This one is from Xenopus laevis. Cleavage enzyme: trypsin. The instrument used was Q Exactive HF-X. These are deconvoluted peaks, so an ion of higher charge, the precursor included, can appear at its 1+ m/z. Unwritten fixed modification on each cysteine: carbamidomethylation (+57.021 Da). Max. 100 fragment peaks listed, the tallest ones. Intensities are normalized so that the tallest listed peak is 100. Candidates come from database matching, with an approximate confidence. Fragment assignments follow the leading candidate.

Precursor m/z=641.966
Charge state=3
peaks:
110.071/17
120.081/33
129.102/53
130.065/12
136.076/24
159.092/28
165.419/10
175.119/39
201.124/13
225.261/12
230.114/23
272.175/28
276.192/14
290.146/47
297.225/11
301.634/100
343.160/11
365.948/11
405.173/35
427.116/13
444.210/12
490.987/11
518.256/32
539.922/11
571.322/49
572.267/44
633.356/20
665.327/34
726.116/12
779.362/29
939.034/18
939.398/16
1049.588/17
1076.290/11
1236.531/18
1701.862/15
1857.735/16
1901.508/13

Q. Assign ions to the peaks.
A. 120.08 -> Imm-F, 175.12 -> y(1), 230.11 -> b(2), 290.15 -> y(2), 343.16 -> internal ENV, 405.17 -> y(3), 518.26 -> y(4), 572.27 -> b(5), 665.33 -> y(5), 779.36 -> y(6), 939.40 -> y(7), 1236.53 -> y(10)-NH3

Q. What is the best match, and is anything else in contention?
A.
1) TQENVVLSNCNFLDDR [99%]

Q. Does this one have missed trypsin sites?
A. It has none.

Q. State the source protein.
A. Cystatin domain-containing protein (XELAEV_18029648mg, A0A974HHY9), residues 226 to 241; the same sequence is also encoded elsewhere (other genes: 3).

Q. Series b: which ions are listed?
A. b2 and b5.

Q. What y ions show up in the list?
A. y1, y2, y3, y4, y5, y6 and y7.